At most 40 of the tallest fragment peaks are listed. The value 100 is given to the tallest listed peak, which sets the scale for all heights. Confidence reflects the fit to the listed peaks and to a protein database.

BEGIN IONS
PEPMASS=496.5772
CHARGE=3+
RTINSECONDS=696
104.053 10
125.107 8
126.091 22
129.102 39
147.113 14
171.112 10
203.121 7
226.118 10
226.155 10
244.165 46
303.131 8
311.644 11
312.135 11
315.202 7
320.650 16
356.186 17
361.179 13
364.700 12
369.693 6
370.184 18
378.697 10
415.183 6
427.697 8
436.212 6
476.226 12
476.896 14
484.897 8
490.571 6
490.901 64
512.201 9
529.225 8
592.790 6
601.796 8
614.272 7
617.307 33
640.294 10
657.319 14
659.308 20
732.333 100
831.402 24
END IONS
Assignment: [Acetyl]-KDENKVDGMNAPK
Probability correct: 99%
Elemental formula: C61H102N18O23S; Matched intensity: 77%; Backbone bonds with an ion: 10 of 12; From protein: Eukaryotic translation initiation factor 4B (EIF4B, P23588); Protein positions: 525-537; Precursor neutral mass: 1486.710 Da
Matched peaks: {"y1+": 147.113, "y2+": 244.165, "y3+": 315.202, "y6+": 617.307, "y7+": 732.333, "y8+": 831.402, "y11++": 601.796, "y12++": 659.308, "b1+": 171.112, "b3+": 415.183, "b4+": 529.225, "b5+": 657.319, "b6++": 378.697, "b7++": 436.212, "y1-H2O+": 129.102, "y2-H2O+": 226.155, "y11-H2O++": 592.790, "b4-NH3+": 512.201, "b5-NH3+": 640.294, "b5-NH3++": 320.650, "b6-H2O++": 369.693, "b6-NH3++": 370.184, "b7-NH3++": 427.697, "b11-NH3++": 614.272, "precursor-H2O+++": 490.571, "precursor-NH3+++": 490.901, "immonium M": 104.053}

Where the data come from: Sample from Homo sapiens. Experimental condition: strain: A549; material: cells; treatment: TNF-alpha; extract: FLAG-TNF receptor complex pull-down, in-gel digestion; method: SILAC labelling; fraction: 4. Protease used: trypsin. The experiment used HCD for fragmentation.